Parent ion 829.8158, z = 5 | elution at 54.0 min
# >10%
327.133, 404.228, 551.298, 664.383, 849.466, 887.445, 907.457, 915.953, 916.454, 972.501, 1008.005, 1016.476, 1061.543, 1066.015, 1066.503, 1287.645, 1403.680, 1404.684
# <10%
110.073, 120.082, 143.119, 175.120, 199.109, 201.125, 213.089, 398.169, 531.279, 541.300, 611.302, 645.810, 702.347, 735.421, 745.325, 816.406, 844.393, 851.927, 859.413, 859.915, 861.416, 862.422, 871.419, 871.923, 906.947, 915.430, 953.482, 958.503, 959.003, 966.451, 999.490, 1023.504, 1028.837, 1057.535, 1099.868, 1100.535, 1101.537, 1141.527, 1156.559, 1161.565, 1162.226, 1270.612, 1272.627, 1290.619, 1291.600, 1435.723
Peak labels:
- 175.120: y1
- 404.228: y3
- 551.298: y4
- 664.383: y5
- 735.421: y6
- 849.466: y7
- 1061.543: y9
- 531.279: y9++
- 1287.645: y11
- 915.430: y15++
- 1016.476: y17++
- 1066.015: y18++
- 1101.537: y19++
- 1272.627: y23++
- 201.125: b2
- 861.416: b8
- 1161.565: b11
- 1290.619: b12
- 645.810: b12++
- 1403.680: b13
- 702.347: b13++
- 851.927: b16++
- 887.445: b17++
- 915.953: b18++
- 972.501: b19++
- 1008.005: b20++
- 1057.535: b21++
- 953.482: b27+++
- 1028.837: b29+++
- 1270.612: y11-NH3
- 906.947: b18-H2O++
- 999.490: b20-NH3++
- 199.109: int. PT
- 213.089: int. PD
- 327.133: int. PDN
- 398.169: int. PDNA
- 541.300: int. PTTAGI
- 110.073: immonium H
- 120.082: immonium F
- 916.454: b18++ iso1
- 1404.684: b13 iso1
First choice: ISSSSYHVGDKEIPTTAGIAVTTEEHFPEPDNAIFTQR (confidence 99%)
Chemical formula: C182H278N48O63
Error: +9.7 ppm
Source protein: Leucine-rich repeat transmembrane neuronal protein 2 (LRRTM2, O43300)

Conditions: Sample organism: Homo sapiens. For digestion, trypsin was used. The spectra were recorded with HCD fragmentation.